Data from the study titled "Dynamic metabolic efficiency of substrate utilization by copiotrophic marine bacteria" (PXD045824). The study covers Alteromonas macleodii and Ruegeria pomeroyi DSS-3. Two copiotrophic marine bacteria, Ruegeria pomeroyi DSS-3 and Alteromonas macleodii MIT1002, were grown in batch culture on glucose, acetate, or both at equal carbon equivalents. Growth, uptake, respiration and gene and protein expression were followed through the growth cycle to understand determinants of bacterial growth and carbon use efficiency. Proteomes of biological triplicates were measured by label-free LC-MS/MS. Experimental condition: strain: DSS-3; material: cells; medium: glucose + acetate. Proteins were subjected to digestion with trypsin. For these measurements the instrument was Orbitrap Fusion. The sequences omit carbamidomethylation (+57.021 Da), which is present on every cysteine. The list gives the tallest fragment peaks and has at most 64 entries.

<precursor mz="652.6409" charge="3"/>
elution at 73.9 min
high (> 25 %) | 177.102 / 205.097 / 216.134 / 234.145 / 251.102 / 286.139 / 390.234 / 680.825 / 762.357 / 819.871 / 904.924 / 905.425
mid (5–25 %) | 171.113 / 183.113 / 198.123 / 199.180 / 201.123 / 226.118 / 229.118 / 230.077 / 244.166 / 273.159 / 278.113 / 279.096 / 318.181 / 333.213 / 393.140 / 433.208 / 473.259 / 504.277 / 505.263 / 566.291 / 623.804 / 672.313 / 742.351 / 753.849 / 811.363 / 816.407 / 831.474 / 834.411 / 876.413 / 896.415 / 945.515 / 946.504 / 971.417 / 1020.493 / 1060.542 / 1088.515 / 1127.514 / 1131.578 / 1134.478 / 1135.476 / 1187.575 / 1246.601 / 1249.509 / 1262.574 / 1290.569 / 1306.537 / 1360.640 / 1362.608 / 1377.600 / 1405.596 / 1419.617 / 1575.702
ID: FGLDYNDANDRAVN[Deamidated]GVSK
Probability correct: 85%
Other candidates: FGLDYNDAN[Deamidated]DRAVNGVSK 15%
The doubt is over which residue is modified.
Molecular formula: C83H126N24O31
Mass error: -0.6 ppm
Cleavages seen: 13 of 17
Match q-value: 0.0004
Protein: Outer membrane porin (SPO3430, Q5LMY2)
Residues: 37-54
Species: Ruegeria pomeroyi
Residues the ladder does not order: N9-D10, R11-V13, S17-K18
Peaks accounted for under the best match: y2 234.145, b2 205.097, y15++ 819.871, y14++ 762.357, y4 390.234, y17++ 13C 905.425, a2 177.102, y13++ 680.825, y17++ 904.924, int(DY-CO) 251.102, int(GLD) 286.139, y2-H2O 216.134, y11++ 566.291, b4 433.208, int(GL) 171.113, y16++ 876.413, y12++ 623.804, y5 505.263, int(LD) 229.118, y15-NH3++ 811.363, y11 1131.578, y8 831.474, b3 318.181, y13 1360.640, int(DY) 279.096, int(DYN) 393.140, y12 1246.601, int(LD-CO) 201.123, y10 1060.542, y13-NH3++ 672.313, y3 333.213, y14-NH3++ 753.849, int(ND) 230.077, int(YN) 278.113